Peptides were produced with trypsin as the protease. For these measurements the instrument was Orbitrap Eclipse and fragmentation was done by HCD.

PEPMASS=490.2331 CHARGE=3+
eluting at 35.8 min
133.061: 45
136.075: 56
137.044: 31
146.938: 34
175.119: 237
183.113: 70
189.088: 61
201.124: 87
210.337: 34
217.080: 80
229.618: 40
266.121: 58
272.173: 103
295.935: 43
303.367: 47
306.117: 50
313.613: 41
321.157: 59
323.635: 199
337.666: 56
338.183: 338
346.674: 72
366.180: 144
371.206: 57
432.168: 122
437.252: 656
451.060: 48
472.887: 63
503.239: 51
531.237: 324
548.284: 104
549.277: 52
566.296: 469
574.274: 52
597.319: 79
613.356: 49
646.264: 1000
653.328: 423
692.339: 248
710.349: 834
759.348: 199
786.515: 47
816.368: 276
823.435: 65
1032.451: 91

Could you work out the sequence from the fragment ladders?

The 3+ precursor at m/z 490.2331 corresponds to a neutral mass of 1467.677 Da.

y series, C-terminal residue first, counted from water plus a proton (19.018):
y1 175.119: +156.101 = R
y2 338.183: +163.064 = Y
y3 437.252: +99.069 = V
y4 566.296: +129.044 = E
y5 653.328: +87.032 = S
y6 710.349: +57.021 = G
y7 823.435: +113.086 = L/I
Intact peptide (MH+) less the final y ion: 645.25 = unidentified residues

b series (read from the N-terminus; start 1.007, a proton):
b(n) 432.168: +431.161 = unidentified residues
b(n) 531.237: +99.069 = V
b(n) 646.264: +115.027 = D
b(n) 759.348: +113.084 = L/I
b(n) 816.368: +57.020 = G
b(n) 1032.451: +216.083 = a mass that would fit D + T, or E + S
Last b ion to whole peptide (MH+, less water): 418.22 = unidentified residues

From these steps alone: [gap 431.161]VDLGSEVYR. L stands for leucine or isoleucine, which have the same mass.

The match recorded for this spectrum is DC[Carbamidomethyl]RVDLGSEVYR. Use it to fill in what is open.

431.161 Da is DC[Carbamidomethyl]R, whose residues add up to 431.159.
Total: 1467.678 Da calculated, 1467.677 Da from the precursor.

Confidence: 99%
Fragment annotation: [(136.075, "Imm-Y"), (175.119, "y1"), (266.121, "b4++"), (321.157, "y2-NH3"), (323.635, "b5++"), (338.183, "y2"), (346.674, "y6-H2O++"), (371.206, "internal RVD"), (432.168, "b3"), (437.252, "y3"), (503.239, "a4"), (531.237, "b4"), (548.284, "y4-H2O"), (566.296, "y4"), (597.319, "y10++"), (646.264, "b5"), (653.328, "y5"), (692.339, "y6-H2O"), (710.349, "y6"), (759.348, "b6"), (816.368, "b7"), (823.435, "y7"), (1032.451, "b9")]